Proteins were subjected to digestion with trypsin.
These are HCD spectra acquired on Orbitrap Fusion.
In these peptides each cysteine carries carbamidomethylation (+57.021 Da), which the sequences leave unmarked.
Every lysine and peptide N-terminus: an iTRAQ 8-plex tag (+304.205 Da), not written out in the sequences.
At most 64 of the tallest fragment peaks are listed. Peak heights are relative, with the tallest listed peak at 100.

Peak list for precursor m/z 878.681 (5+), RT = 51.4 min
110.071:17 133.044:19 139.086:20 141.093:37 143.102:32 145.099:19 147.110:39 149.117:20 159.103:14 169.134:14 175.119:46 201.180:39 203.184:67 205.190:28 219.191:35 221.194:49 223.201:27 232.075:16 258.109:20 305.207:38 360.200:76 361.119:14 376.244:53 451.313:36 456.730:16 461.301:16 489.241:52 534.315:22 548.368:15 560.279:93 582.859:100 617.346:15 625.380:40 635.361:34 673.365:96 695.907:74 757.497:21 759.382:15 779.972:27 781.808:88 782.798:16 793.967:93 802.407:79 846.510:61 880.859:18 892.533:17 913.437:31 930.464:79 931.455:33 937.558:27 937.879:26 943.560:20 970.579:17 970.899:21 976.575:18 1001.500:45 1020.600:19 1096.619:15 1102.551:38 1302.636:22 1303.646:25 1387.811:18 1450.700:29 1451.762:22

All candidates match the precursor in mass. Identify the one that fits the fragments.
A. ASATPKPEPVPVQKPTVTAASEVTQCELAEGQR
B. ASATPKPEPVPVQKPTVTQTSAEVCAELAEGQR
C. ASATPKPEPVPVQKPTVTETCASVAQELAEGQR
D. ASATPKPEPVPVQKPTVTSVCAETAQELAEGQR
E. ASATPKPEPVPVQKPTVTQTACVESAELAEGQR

Best fit: D
A count of matched b and y ions gives 15 for A, 15 for B, 17 for C, 22 for D and 15 for E.

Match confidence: 0.99
Marked peaks:
133.044	immonium C(cam)
175.119	y1
232.075	internal CA
258.109	internal QE
360.200	y3
361.119	internal CAE
376.244	b1
456.730	y8-H2O++
489.241	y4
534.315	b3
560.279	y5
582.859	b6++
617.346	b4-H2O
635.361	b4
673.365	y6
695.907	b8++
781.808	b14+++
793.967	b10++
802.407	y7
880.859	b17+++
913.437	y8-NH3
930.464	y8
943.560	b19+++
976.575	b20+++
1001.500	y9
1096.619	b23+++
1102.551	y10
1302.636	y12
1303.646	y12 isotope
1451.762	y24++